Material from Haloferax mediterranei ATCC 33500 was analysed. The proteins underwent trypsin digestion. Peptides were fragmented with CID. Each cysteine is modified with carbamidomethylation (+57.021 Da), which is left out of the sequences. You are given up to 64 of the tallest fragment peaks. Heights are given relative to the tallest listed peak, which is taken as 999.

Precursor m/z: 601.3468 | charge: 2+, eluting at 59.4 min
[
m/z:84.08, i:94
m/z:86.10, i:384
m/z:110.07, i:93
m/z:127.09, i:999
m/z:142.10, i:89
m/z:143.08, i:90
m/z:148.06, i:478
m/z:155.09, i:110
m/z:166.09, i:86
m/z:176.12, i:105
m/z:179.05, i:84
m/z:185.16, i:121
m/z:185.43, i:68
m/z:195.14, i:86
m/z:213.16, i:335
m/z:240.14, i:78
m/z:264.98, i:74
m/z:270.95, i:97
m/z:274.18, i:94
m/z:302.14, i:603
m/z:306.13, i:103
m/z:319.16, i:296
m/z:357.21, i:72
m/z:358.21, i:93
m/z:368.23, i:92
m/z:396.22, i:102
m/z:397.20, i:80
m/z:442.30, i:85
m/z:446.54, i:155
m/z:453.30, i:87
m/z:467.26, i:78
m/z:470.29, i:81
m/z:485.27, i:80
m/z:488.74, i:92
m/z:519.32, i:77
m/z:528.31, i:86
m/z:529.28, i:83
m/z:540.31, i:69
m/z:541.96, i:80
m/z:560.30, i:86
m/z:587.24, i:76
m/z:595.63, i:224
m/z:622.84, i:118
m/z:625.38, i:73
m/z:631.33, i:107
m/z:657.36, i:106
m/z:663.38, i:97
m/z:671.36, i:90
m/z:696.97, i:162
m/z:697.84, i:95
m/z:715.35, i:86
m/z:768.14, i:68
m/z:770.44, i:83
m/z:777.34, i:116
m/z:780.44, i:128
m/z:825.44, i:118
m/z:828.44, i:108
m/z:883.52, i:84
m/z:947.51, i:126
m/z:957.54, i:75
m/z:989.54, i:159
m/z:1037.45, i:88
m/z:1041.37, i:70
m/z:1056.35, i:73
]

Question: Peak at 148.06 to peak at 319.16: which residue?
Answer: For a gap of 171.10, the match is lysine (K) with carbamylation, with residue mass 171.10.

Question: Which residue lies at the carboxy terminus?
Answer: Glutamate (E)

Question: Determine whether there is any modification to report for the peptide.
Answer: Yes, it is modified: carbamylation on K11.

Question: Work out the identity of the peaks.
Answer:
148.06	y_1
319.16	y_2
560.30	y_5
631.33	y_6
989.54	y_10
213.16	b_2
357.21	b_4
470.29	b_5
770.44	b_9
883.52	b_10
302.14	y_2-NH3
485.27	y_4-H2O
715.35	y_7-NH3
828.44	y_8-NH3
185.16	a_2
442.30	a_5
86.10	imm. L/I

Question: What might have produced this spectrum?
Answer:
- IVSGLTAGALK(+43.01)E, strong, 90%

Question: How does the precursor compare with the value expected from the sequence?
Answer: A theoretical m/z of 601.3430 puts the error at +6.4 ppm.

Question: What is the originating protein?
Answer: Carbohydrate ABC transporter permease (malFG-4, I3R824), residues 308 to 319.

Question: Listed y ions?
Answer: y1, y2, y5, y6 and y10.

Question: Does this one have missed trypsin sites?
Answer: No missed cleavages.